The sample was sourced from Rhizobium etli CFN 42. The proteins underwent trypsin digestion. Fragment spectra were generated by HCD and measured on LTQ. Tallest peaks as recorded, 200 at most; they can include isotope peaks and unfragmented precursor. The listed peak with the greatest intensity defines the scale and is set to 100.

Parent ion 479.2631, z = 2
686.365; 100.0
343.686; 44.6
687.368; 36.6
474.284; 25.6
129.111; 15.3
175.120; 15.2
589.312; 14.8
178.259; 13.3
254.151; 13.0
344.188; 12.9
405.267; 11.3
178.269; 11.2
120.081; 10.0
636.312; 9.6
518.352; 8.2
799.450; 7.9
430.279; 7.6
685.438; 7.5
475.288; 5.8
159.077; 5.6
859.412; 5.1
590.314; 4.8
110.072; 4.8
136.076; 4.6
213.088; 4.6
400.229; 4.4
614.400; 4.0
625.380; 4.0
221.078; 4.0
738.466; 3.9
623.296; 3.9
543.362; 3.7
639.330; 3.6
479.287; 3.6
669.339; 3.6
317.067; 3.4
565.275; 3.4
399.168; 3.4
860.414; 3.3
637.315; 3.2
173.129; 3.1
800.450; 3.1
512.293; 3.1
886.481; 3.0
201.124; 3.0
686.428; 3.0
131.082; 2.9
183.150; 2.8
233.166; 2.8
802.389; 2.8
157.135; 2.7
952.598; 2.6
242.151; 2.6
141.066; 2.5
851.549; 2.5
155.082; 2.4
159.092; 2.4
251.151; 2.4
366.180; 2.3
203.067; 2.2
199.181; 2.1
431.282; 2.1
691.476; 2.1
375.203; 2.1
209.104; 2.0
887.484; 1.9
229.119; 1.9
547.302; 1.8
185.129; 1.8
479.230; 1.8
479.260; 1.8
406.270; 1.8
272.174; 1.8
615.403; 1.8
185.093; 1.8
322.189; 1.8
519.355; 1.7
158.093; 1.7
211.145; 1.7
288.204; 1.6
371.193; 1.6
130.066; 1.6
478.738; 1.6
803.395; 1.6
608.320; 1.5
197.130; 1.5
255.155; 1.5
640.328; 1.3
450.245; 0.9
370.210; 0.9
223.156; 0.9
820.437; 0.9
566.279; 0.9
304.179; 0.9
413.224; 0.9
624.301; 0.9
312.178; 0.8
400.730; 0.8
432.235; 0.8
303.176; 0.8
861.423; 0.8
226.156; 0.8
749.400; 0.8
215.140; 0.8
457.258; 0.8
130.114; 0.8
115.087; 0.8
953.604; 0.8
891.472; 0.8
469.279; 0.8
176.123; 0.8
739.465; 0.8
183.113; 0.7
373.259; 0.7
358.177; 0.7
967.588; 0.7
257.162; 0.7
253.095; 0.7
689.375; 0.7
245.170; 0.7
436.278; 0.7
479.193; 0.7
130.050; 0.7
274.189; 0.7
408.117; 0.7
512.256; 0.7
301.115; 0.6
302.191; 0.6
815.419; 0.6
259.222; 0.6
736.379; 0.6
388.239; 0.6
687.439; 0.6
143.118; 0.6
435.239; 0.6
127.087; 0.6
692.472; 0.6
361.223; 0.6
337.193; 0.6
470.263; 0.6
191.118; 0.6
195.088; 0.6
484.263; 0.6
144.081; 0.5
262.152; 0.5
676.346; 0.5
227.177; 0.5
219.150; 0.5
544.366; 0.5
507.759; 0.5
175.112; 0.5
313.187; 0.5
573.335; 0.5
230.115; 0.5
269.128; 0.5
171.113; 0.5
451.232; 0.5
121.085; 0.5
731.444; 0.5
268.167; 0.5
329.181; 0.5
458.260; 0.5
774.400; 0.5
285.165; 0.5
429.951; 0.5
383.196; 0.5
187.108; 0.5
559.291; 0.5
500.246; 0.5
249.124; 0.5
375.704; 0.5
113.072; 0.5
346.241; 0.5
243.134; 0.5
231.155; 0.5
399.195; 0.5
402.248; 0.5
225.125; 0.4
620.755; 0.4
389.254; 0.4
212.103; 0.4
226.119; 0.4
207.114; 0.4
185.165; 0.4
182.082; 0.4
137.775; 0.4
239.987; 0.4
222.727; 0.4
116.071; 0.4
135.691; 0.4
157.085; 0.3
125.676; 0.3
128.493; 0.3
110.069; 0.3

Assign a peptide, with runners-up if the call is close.
ASLPDWLR, 0.99

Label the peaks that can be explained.
686.365 y5, 343.686 y5^2+, 687.368 y5 13C, 474.284 y3, 175.120 y1, 589.312 y4, 254.151 b3-H2O, 344.188 y5^2+ 13C, 799.450 y6, 475.288 y3 13C, 159.077 b2, 590.314 y4 13C, 213.088 int PD, 400.229 y6^2+, 669.339 y5-NH3, 399.168 int PDW, 173.129 int SL-CO, 800.450 y6 13C, 886.481 y7, 201.124 int SL, 131.082 a2, 183.150 int LP-CO, 141.066 b2-H2O, 159.092 immonium W, 887.484 y7 13C, 479.260 p^2+, 185.093 int PD-CO, 158.093 y1-NH3, 211.145 int LP, 288.204 y2, 255.155 b3-H2O 13C, 400.730 y6^2+ 13C, 457.258 y3-NH3, 176.123 y1 13C, 183.113 int SL-H2O, 512.256 int LPDW, 470.263 p-H2O^2+, 458.260 y3-NH3 13C
Likely also present: HIAENALAALGVVR, 3+, precursor 478.61. Ions: 251.151 b2, 274.189 y2, 322.189 b3, 373.259 y3, 430.279 y4, 451.232 b4, 543.362 y5, 565.275 b5, 614.400 y6, 636.312 b6, 685.438 y7, 749.400 b7, 820.437 b8, 891.472 b9